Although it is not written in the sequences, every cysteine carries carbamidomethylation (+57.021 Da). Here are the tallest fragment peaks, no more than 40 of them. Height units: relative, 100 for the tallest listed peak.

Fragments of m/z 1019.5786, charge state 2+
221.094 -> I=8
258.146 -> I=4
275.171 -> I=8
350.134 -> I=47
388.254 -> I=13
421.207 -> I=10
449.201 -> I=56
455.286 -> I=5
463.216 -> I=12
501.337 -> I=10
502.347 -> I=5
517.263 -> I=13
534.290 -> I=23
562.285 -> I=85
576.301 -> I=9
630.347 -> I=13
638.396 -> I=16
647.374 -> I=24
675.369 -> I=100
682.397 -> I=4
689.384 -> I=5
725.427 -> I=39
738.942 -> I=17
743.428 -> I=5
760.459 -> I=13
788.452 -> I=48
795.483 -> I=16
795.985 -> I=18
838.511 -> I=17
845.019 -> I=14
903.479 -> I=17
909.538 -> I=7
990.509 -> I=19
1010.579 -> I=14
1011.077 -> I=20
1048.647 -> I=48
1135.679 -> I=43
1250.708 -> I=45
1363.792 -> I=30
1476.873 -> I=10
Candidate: GYEVLLLDSPIISHLIQK (99%)
PTMs: none; Formula: C95H156N22O27; Theoretical neutral mass: 2037.1510 Da; Bonds covered: 14 of 17; Observed mass: 2037.143 Da
Identified fragments:
275.17  y(2) +QK
388.25  y(3) +I
501.34  y(4) +L
638.40  y(5) +H
725.43  y(6) +S
838.51  y(7) +I
1048.65  y(9) +PI
1135.68  y(10) +S
1250.71  y(11) +D
1363.79  y(12) +L
682.40  y(12)^2
1476.87  y(13) +L
738.94  y(13)^2
795.48  y(14)^2 +L
845.02  y(15)^2 +V
909.54  y(16)^2 +E
221.09  b(2) +GY
350.13  b(3) +E
449.20  b(4) +V
562.29  b(5) +L
675.37  b(6) +L
788.45  b(7) +L
903.48  b(8) +D
990.51  b(9) +S
258.15  y(2)-NH3
421.21  a(4)
534.29  a(5)
647.37  a(6)
760.46  a(7)
1010.58  precursor-H2O^2
455.29  EVLL internal
795.99  y(14)^2 iso1
1011.08  precursor-H2O^2 iso1

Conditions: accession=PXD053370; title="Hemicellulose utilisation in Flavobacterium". The specimen is from Flavobacterium sp. F52. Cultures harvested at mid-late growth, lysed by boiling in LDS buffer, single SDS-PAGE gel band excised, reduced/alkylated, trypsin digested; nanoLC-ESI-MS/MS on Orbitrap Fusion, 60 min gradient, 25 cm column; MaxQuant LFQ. The sample: material: whole cells; medium: minimal A medium with glucose. Enzyme: trypsin. Note that the instrument was Orbitrap Fusion.